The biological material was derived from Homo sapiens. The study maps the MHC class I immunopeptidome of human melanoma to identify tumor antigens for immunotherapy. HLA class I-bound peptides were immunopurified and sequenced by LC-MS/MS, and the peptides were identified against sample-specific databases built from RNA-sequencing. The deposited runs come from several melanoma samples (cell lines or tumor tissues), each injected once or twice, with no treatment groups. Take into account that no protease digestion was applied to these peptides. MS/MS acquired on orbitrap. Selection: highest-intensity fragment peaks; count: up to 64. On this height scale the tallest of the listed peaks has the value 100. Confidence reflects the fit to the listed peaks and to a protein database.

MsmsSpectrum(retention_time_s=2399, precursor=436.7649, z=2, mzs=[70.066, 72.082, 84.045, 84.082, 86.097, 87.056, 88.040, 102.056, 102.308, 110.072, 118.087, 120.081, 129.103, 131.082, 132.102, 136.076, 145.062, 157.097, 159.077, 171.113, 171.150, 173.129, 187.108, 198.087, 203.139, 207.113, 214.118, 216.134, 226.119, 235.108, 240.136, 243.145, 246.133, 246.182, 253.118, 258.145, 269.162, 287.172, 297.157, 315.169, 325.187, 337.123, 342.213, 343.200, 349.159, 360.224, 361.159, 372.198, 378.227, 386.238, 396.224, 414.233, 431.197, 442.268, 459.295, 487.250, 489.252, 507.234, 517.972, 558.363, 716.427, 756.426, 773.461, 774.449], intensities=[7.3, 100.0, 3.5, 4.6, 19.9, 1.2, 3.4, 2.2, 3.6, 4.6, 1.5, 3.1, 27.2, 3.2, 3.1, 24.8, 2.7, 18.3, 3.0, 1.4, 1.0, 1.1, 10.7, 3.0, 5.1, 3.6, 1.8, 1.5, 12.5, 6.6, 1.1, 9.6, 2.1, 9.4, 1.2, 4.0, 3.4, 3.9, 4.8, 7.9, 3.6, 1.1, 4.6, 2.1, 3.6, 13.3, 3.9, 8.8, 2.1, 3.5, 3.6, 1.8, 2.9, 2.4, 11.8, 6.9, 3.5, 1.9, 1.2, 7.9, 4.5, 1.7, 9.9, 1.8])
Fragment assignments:
118.087 → y1+
246.182 → y2+
360.224 → y3+
459.295 → y4+
558.363 → y5+
716.427 → y7+
773.461 → y8+
157.097 → b2+
315.169 → b4+
414.233 → b5+
378.227 → b8++
342.213 → y3-H2O+
343.200 → y3-NH3+
442.268 → y4-NH3+
756.426 → y8-NH3+
226.119 → b3-H2O+
297.157 → b4-H2O+
396.224 → b5-H2O+
129.103 → a2+
216.134 → a3+
287.172 → a4+
386.238 → a5+
131.082 → int SA-CO
145.062 → int GS
159.077 → int SA
171.113 → int AV
214.118 → int VN
240.136 → int SAV-H2O
243.145 → int NK
258.145 → int SAV
72.082 → Imm-V
84.082 → Imm-K-NH3
87.056 → Imm-N
Best match: VGSAVVNKV
Probability: 0.99
Other candidates: none
PTMs: none
Chemical formula: C38H69N11O12
Monoisotopic mass: 871.5127 Da
Matched intensity: 65%
Bond coverage: 7 of 8
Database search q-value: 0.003
Protein: Transmembrane protein 263 (TMEM263, Q8WUH6)
Position in protein: 97-105
Organism: Homo sapiens
Precursor neutral mass: 871.515 Da
Order taken from the database: S3-A4